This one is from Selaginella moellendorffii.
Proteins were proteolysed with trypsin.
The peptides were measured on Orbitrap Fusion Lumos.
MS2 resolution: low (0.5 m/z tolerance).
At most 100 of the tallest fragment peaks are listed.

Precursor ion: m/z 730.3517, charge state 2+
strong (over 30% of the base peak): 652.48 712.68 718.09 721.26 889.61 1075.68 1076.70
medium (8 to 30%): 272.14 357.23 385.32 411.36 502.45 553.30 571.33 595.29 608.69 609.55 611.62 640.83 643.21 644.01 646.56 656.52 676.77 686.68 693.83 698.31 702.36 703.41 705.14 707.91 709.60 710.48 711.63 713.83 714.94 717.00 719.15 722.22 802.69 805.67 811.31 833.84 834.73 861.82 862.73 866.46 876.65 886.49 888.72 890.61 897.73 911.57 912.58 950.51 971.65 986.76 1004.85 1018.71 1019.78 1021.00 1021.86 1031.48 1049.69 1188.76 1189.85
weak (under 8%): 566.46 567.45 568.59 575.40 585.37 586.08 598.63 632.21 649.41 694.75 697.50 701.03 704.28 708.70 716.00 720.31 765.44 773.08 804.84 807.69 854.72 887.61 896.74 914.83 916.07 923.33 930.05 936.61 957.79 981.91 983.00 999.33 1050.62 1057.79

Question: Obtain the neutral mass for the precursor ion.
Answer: Multiplying (m/z − 1.00728) by 2 gives a neutral mass of 1458.689 Da.

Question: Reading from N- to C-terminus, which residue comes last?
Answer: K, that is, lysine.

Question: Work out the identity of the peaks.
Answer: 411.36 -> y_3, 611.62 -> y_5, 889.61 -> y_7, 1018.71 -> y_8, 1075.68 -> y_9, 1188.76 -> y_10, 652.48 -> y_11 2+, 272.14 -> b_3, 385.32 -> b_4, 571.33 -> b_6, 950.51 -> b_9, 1049.69 -> b_10, 1057.79 -> y_9-H2O, 721.26 -> prec-H2O 2+, 890.61 -> y_7 isotope, 1019.78 -> y_8 isotope, 1050.62 -> b_10 isotope, 1076.70 -> y_9 isotope

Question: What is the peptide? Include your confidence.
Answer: {"GVDLGEYDTVTYK": 0.99}

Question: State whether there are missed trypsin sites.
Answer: Count: 0.

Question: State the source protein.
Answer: Uncharacterized protein (SELMODRAFT_440966, D8RFR6), residues 24 to 36.

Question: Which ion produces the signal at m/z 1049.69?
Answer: mz=1049.69; ion=b_10; description=the first 10 residues (GVDLGEYDTV), charge 1+